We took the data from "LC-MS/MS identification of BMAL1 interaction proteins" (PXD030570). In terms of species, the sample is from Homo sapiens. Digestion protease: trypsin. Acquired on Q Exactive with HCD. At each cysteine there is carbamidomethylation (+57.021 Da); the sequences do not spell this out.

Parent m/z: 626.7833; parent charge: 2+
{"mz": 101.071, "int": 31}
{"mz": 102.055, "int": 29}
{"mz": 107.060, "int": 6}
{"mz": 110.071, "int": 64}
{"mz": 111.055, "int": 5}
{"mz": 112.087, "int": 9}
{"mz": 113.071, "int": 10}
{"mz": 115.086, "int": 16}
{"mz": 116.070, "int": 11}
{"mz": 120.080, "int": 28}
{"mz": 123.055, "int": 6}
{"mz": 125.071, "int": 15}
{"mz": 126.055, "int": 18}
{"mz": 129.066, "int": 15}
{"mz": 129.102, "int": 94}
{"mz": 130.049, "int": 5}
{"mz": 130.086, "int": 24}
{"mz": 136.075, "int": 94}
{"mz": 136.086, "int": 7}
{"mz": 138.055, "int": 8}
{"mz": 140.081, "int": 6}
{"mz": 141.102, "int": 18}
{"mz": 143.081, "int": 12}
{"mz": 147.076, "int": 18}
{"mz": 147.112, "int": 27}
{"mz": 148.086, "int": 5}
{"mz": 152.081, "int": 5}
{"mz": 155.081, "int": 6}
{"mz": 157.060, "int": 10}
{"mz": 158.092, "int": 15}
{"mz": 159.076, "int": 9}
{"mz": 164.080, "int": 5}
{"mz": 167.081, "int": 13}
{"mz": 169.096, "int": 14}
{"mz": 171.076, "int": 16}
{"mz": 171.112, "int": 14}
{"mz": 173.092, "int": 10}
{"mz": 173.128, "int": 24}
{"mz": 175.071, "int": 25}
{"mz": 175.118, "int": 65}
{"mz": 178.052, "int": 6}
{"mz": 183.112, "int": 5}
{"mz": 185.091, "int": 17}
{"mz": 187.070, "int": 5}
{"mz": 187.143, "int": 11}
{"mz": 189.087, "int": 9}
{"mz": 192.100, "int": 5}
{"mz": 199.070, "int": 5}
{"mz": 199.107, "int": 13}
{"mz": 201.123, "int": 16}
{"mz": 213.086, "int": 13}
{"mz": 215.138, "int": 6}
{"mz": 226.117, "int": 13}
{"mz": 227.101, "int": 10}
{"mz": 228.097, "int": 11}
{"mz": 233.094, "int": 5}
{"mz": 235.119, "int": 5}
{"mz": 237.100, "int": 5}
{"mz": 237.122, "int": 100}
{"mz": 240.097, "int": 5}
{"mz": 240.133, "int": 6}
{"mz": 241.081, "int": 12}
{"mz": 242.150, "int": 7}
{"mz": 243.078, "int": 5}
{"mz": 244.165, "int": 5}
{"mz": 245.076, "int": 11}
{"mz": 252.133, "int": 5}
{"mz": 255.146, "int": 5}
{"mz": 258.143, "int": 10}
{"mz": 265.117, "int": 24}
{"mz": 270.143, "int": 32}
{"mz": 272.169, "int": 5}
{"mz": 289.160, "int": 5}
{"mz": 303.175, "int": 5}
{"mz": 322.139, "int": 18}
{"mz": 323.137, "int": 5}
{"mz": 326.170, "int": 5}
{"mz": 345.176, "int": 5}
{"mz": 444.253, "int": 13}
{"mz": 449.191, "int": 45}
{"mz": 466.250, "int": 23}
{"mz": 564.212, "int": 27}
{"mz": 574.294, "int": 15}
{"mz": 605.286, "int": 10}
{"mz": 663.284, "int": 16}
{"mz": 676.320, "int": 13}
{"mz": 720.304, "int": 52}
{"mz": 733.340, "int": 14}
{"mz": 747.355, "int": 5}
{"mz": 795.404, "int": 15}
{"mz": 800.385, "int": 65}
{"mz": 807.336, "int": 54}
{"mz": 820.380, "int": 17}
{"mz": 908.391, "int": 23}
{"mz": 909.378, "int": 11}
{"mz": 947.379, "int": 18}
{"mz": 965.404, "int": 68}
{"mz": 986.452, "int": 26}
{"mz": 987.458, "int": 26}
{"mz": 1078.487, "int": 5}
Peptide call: SSLGTSGVDCNR, probability 99%
Chemical formula: C47H81N17O21S
Backbone bonds with an ion: 10 of 11
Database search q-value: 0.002
Protein match: Basic helix-loop-helix ARNT-like protein 1 (BMAL1, O00327)
Species: Homo sapiens
Termini: one end was not made by the enzyme
Order taken from the database: none
Peak identities: 175.12 is y1, 289.16 is y2, 449.19 is y3, 564.21 is y4, 663.28 is y5, 720.30 is y6, 807.34 is y7, 908.39 is y8, 965.40 is y9, 1078.49 is y10, 175.07 is b2, 345.18 is b4, 158.09 is y1-NH3, 157.06 is b2-H2O, 270.14 is b3-H2O, 147.08 is a2, 240.13 is internal-SLG-H2O, 258.14 is internal-SLG, 112.09 is imm R-NH3